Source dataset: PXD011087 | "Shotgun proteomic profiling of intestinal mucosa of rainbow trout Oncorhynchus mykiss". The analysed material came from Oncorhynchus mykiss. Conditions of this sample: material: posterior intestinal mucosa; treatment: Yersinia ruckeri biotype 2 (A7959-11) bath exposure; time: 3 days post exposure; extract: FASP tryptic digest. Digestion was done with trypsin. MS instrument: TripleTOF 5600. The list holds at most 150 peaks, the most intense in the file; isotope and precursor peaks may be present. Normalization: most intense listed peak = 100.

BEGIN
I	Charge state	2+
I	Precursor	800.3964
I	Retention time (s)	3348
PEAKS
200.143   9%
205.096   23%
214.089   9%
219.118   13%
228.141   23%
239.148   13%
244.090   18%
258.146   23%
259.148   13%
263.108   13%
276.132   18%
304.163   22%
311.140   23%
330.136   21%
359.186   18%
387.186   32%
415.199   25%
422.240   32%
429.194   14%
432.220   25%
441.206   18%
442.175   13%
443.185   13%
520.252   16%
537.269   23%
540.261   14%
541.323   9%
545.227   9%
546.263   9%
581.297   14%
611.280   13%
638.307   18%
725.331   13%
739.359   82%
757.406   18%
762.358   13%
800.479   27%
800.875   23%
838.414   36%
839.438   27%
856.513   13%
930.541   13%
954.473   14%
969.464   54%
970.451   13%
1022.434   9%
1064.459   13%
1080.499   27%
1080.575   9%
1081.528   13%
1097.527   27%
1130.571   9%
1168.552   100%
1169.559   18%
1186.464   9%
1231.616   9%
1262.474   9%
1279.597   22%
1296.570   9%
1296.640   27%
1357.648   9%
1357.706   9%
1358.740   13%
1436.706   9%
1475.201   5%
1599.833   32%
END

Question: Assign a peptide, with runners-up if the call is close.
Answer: FGVQAQMVTTDFQK [confident]

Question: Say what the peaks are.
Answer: b2 205.096, y2-NH3 258.146, internal FQ 276.132, b3 304.163, b4-NH3 415.199, y3 422.240, b4 432.220, y4 537.269, y9-H2O++ 540.261, y5 638.307, y6 739.359, b7 762.358, y7 838.414, y8 969.464, y9-NH3 1080.499, y9 1097.527, y10 1168.552, y10 isotope 1169.559, y11-NH3 1279.597, y11 1296.640

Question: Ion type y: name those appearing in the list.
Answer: y3, y4, y5, y6, y7, y8, y9, y10 and y11.

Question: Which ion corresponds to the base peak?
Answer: The peak at m/z 1168.552 is y10: the last 10 residues (AQMVTTDFQK), charge 1+.

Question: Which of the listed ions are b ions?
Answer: b2, b3, b4 and b7.